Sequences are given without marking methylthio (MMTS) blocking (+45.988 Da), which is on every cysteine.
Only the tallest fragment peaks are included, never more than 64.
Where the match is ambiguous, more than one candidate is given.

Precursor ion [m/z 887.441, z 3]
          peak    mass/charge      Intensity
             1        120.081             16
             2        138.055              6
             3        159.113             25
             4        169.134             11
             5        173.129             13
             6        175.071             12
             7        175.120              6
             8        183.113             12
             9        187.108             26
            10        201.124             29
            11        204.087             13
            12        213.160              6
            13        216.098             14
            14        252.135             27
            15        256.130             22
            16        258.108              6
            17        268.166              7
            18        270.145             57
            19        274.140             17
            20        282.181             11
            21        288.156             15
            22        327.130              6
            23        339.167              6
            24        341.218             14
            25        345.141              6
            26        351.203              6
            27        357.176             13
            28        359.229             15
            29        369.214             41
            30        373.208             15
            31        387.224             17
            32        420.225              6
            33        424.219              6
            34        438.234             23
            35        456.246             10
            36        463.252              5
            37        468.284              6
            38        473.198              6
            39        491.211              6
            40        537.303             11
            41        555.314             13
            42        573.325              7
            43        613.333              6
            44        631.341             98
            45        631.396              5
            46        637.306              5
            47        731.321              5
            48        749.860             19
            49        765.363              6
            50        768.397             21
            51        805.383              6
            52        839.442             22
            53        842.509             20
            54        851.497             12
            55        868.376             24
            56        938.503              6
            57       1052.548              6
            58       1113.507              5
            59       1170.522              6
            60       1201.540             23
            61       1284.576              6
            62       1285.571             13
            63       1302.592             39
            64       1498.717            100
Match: LSSVVSVTSSSQPVTCNVAHPATNTK, 0.99
Modified residues: only the fixed ones
Formula: C110H186N32O40S2
Calculated mass: 2659.2946 Da
Explained intensity: 70%
Cleavages seen: 13 of 25
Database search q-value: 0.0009
Measured neutral mass: 2659.301 Da
Peptide ends: one end was not made by the enzyme
Order not shown by the fragments: L1-S2, V5-S6, V7-Q12, P13-V14, P21-A22, T23-K26
Peak assignments:
m/z 159.113: int. SV-CO
m/z 173.129: a2
m/z 175.071: int. SS
m/z 183.113: b2-H2O
m/z 187.108: int. SV
m/z 201.124: b2
m/z 216.098: int. SQ
m/z 256.130: int. SSV-H2O
m/z 270.145: b3-H2O
m/z 274.140: int. SSV
m/z 288.156: b3
m/z 359.229: a4
m/z 369.214: b4-H2O
m/z 373.208: int. SSVV
m/z 387.224: b4
m/z 420.225: y8++
m/z 463.252: y4
m/z 468.284: b5-H2O
m/z 555.314: b6-H2O
m/z 573.325: b6
m/z 613.333: y6-H2O
m/z 631.341: y6
m/z 749.860: y14++
m/z 768.397: y7
m/z 805.383: y15-NH3++
m/z 839.442: y8
m/z 938.503: y9
m/z 1052.548: y10
m/z 1201.540: y11
m/z 1284.576: y12-H2O
m/z 1285.571: y12-NH3
m/z 1302.592: y12
m/z 1498.717: y14

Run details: The study's record names Caenorhabditis elegans and Homo sapiens. Sample details: strain: HEK293; material: cells; genotype: HA::AdipoR2 stable expression; extract: anti-HA immunoprecipitate; method: Q Exactive HF, HCD. The digest was prepared with trypsin. Peptide fragmentation: HCD.